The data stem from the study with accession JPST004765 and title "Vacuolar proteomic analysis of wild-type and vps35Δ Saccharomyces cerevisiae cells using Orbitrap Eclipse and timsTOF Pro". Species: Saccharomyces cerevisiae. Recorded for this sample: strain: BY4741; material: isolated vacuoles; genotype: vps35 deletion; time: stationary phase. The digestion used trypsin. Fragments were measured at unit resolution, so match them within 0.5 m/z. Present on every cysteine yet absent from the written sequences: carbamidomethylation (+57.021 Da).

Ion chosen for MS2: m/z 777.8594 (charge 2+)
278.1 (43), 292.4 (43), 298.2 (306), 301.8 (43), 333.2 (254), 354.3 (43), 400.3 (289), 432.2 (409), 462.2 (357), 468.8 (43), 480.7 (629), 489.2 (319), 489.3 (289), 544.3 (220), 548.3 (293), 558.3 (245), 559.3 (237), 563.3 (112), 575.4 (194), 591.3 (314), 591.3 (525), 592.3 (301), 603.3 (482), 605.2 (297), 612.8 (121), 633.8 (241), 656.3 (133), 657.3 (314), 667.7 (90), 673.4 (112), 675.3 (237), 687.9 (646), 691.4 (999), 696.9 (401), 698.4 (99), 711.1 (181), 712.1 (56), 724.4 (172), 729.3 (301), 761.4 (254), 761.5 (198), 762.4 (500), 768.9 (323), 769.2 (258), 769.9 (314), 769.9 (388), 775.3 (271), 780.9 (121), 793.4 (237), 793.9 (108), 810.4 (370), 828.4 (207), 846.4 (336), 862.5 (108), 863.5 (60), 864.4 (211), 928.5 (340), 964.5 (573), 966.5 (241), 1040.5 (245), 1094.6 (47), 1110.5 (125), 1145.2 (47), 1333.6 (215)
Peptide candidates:
1. SGSTEETTAN[Deamidated]TGTIGK - likely
Neutral mass: 1553.704 Da
Peak assignments:
691.4,y7
762.4,y8
432.2,y9^2
964.5,y10
333.2,b4
462.2,b5
591.3,b6
793.4,b8
864.4,b9
400.3,y4-H2O
558.3,y6-H2O
673.4,y7-H2O
675.3,b7-NH3
775.3,b8-H2O
846.4,b9-H2O
1333.6,b14-H2O
563.3,a6
768.9,precursor-H2O^2